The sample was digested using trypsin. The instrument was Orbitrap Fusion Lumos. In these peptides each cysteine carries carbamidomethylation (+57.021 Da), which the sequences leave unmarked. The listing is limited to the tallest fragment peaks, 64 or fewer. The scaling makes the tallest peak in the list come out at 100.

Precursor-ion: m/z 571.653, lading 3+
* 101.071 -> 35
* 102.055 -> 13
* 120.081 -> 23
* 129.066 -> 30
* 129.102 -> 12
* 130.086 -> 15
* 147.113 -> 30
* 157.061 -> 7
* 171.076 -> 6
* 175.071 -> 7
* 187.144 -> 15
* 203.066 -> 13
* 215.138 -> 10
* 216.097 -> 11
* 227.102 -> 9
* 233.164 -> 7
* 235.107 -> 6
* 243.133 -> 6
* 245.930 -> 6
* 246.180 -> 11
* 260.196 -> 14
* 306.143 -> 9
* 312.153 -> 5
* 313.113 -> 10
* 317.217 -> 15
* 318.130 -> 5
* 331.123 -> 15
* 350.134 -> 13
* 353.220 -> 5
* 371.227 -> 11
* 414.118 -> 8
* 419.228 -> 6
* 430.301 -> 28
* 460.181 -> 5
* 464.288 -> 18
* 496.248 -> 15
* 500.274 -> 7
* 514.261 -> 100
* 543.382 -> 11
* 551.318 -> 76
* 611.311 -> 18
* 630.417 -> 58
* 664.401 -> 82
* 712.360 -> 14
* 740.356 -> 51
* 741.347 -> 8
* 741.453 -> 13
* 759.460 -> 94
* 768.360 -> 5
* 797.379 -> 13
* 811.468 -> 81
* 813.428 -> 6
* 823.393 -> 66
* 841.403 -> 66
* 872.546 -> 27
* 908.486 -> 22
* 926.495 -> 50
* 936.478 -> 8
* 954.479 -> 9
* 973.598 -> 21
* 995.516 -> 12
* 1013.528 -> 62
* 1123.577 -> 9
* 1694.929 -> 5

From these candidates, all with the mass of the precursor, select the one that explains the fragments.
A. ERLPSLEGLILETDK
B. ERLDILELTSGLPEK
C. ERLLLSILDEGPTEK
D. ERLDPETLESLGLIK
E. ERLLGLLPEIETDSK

D (ERLDPETLESLGLIK). The counts of b and y ions that match are 1 for A, 2 for B, 1 for C, 14 for D and 1 for E.

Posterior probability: 0.99
Peak identities:
| m/z | ion |
|---|---|
| 102.055 | a1 |
| 129.102 | y1-H2O |
| 130.086 | y1-NH3 |
| 147.113 | y1 |
| 187.144 | y3^2 |
| 215.138 | internal TL |
| 227.102 | internal PE |
| 243.133 | internal LE |
| 260.196 | y2 |
| 371.227 | y7-H2O^2 |
| 430.301 | y4 |
| 496.248 | b4-H2O |
| 514.261 | b4 |
| 543.382 | y5 |
| 611.311 | b5 |
| 630.417 | y6 |
| 712.360 | a6 |
| 740.356 | b6 |
| 741.453 | y7-H2O |
| 759.460 | y7 |
| 823.393 | b7-H2O |
| 841.403 | b7 |
| 872.546 | y8 |
| 926.495 | a8 |
| 936.478 | b8-H2O |
| 954.479 | b8 |
| 973.598 | y9 |